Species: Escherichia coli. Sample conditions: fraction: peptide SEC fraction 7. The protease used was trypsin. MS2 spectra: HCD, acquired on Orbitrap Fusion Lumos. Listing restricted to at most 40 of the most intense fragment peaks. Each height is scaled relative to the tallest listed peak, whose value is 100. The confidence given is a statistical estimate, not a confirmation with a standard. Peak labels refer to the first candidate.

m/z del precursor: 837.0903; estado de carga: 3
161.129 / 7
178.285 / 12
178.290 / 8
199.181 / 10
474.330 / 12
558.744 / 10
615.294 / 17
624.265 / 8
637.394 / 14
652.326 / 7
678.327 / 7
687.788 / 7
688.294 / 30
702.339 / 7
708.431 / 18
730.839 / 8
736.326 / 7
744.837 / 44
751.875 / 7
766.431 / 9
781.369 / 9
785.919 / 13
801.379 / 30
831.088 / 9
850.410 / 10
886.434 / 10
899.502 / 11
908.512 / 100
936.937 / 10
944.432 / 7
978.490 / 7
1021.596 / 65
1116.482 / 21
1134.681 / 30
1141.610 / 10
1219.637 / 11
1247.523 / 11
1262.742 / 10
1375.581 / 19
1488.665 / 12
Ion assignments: nothing assigned
Rank 1: unidentified
Observed mass: 2508.249 Da